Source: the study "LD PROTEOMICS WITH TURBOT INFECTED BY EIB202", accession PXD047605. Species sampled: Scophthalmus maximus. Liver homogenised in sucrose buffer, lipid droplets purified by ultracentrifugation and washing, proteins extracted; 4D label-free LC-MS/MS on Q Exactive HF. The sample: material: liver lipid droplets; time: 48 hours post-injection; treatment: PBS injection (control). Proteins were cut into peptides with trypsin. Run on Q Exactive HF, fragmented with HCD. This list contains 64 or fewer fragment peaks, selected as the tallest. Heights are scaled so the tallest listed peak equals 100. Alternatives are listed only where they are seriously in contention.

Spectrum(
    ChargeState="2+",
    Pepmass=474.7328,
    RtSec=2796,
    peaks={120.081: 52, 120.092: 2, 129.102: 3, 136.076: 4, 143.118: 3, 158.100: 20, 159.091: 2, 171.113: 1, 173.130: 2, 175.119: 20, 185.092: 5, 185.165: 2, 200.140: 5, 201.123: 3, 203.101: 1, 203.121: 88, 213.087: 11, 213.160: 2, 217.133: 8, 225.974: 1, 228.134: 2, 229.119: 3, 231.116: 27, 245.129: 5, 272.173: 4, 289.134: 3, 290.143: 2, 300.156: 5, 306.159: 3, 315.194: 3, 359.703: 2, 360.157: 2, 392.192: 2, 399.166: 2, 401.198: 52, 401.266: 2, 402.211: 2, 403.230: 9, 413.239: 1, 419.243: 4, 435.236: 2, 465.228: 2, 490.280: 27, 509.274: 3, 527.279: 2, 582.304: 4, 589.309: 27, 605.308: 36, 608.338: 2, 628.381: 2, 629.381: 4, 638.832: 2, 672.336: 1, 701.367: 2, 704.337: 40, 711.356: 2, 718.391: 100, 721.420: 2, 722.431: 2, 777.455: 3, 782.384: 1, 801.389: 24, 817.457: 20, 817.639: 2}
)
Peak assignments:
| m/z | ion |
|---|---|
| 175.119 | y1 +R |
| 290.143 | y2 +D |
| 403.230 | y3 +L |
| 589.309 | y4 +W |
| 704.337 | y5 +D |
| 801.389 | y6 +P |
| 401.198 | y6^2+ |
| 245.129 | b2 +FP |
| 360.157 | b3 +D |
| 392.192 | y6-H2O^2+ |
| 217.133 | a2 |
| 399.166 | internal PDW |
| 120.081 | F immonium |
| 159.091 | W immonium |
Likeliest peptide: FPDWLDR - very strong, 99%
Modified residues: none
Chemical formula: C45H61N11O12
Calculated monoisotopic mass: 947.4501 Da
Precursor mass error: +1.0 ppm
Intensity explained: 36%
Bond coverage: 6 of 6
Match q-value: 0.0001
Likely co-fragmented peptide: MVLDAIMR (2+, m/z 474.75): b2 231.116, y2 306.159, y3 419.243, y4 490.280, y5 605.308, y6 718.391, y7 817.457